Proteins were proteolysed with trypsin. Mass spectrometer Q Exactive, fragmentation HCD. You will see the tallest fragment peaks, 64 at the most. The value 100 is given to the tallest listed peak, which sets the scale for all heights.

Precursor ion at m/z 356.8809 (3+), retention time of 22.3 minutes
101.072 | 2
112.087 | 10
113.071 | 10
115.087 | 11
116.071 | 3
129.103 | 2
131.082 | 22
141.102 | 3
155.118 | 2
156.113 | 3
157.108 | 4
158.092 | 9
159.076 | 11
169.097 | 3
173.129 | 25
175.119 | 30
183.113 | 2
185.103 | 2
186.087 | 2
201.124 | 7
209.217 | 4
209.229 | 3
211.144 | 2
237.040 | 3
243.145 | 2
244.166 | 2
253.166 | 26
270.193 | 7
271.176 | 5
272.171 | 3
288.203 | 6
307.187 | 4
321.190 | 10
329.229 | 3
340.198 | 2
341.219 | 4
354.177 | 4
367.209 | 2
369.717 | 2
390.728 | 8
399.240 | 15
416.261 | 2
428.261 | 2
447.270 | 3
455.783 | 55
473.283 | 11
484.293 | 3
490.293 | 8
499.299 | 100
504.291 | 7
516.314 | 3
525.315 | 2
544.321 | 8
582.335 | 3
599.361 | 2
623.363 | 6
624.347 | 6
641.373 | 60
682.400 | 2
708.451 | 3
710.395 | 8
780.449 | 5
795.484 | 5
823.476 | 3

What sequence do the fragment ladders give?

The precursor at m/z 356.8809 with charge 3+ has a neutral mass of 1067.621 Da.

Stepping through the y ions from the C-terminus, beginning from water plus a proton (19.018):
y1 175.119: +156.101 = R
y2 288.203: +113.084 = L/I
y3 416.261: +128.058 = Q
y4 473.283: +57.022 = G
y5 544.321: +71.038 = A
y6 641.373: +97.052 = P
From the final y ion to the full peptide (MH+): 427.26 = residues left unassigned

The b ions, taken from the N-terminus, build up from a proton (1.007):
b2 159.076: +158.069 = possibly A + S, or G + T (order not shown)
b4 428.261: +269.185 = possibly L/I + R (order not shown)
b5 525.315: +97.054 = P

What the steps support is {158.069}{269.185}PAGQLR; they leave the rest open. Mass does not tell L from I, so L stands for either.

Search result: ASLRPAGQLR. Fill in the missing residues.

The gap of 158.069 is AS, calculated 158.069.
The gap of 269.185 is LR, calculated 269.185.
Total: 1067.620 Da calculated, 1067.621 Da from the precursor.

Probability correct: 99%
Fragment ions: Imm-Q = 101.072; Imm-R-NH3 = 112.087; a(2) = 131.082; internal PA-CO = 141.102; y(1)-H2O = 157.108; y(1)-NH3 = 158.092; b(2) = 159.076; internal PA = 169.097; internal SL-CO = 173.129; y(1) = 175.119; internal SL-H2O = 183.113; internal GQ = 186.087; internal SL = 201.124; a(3) = 244.166; y(2)-H2O = 270.193; y(2)-NH3 = 271.176; y(2) = 288.203; y(6)^2 = 321.190; internal PAGQ = 354.177; y(7)-NH3^2 = 390.728; y(7)^2 = 399.240; y(3) = 416.261; b(4) = 428.261; y(8)-NH3^2 = 447.270; y(8)^2 = 455.783; y(4) = 473.283; y(9)-H2O^2 = 490.293; y(9)^2 = 499.299; b(5) = 525.315; y(5) = 544.321; y(6)-NH3 = 624.347; y(6) = 641.373; y(7)-NH3 = 780.449